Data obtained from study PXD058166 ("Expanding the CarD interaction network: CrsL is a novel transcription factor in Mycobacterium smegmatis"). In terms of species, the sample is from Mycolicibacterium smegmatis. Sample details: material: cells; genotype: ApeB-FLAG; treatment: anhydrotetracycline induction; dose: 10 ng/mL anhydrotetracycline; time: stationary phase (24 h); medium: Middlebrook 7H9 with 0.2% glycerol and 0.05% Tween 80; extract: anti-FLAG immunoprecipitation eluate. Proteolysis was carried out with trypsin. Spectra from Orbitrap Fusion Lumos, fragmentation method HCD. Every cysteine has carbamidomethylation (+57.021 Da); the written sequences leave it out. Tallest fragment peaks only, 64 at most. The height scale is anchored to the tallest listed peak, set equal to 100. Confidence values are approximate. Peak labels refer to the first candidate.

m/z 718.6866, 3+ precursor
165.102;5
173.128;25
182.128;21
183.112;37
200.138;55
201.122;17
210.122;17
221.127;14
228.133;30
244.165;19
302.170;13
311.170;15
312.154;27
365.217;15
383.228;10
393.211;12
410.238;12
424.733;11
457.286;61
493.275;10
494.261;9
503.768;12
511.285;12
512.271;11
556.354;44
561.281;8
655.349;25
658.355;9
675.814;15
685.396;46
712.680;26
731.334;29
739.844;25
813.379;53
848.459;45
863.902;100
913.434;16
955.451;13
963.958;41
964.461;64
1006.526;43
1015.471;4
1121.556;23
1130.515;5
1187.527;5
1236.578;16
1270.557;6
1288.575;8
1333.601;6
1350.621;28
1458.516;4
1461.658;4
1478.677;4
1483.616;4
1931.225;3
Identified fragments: 244.17 = y2 +PK, 457.29 = y4 +GR, 556.35 = y5 +V, 685.40 = y6 +E, 848.46 = y7 +Y, 424.73 = y7^2+, 1006.53 = y9 +GT, 503.77 = y9^2+, 1121.56 = y10 +D, 561.28 = y10^2+, 1236.58 = y11 +D, 1350.62 = y12 +N, 675.81 = y12^2+, 1478.68 = y13 +Q, 739.84 = y13^2+, 813.38 = y14^2+ +F, 863.90 = y15^2+ +T, 913.43 = y16^2+ +V, 963.96 = y17^2+ +T, 228.13 = b2 +QV, 1333.60 = y12-17, 1461.66 = y13-17, 731.33 = y13-17^2+, 955.45 = y17-17^2+, 210.12 = b2-18, 311.17 = b3-18, 312.15 = b3-17, 410.24 = b4-18, 511.29 = b5-18, 512.27 = b5-17, 658.36 = b6-18, 1015.47 = b9-18, 1130.52 = b10-18, 1187.53 = b11-18, 1288.58 = b12-18, 200.14 = a2, 712.68 = precursor-18^3+, 173.13 = int(VT-28), 183.11 = int(VT-18), 201.12 = int(VT), 302.17 = int(TVT), 964.46 = y17^2+ iso1
Potential peptides:
- QVTVTFQNDDGTYEVGRPK (secure)
Calculated mass: 2153.0389 Da | Order not fixed by the main ion series: Q1-V2, G11-T12, G16-R17, P18-K19